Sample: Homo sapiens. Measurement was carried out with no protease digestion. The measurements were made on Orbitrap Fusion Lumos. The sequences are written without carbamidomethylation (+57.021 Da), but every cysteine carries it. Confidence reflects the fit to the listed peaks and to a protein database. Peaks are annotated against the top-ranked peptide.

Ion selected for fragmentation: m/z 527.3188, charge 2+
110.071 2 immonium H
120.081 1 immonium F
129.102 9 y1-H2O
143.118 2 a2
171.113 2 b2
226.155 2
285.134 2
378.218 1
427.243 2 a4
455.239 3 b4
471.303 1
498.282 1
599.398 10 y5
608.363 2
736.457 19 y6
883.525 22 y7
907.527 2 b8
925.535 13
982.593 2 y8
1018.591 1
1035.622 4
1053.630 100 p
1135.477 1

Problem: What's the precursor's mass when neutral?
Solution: It is 1052.623 Da, since (m/z − 1.00728) × 2 gives that value.

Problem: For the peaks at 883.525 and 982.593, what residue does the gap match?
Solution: A gap of 99.068 fits valine (V), residue mass 99.068.

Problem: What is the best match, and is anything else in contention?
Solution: AVFHAPKRK [99%]

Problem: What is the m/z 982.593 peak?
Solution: For m/z 982.593, the assignment is y8: the last 8 residues (VFHAPKRK), charge 1+.

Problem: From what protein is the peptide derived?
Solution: tRNA-splicing endonuclease subunit Sen2 (TSEN2, Q8NCE0), residues 4 to 12.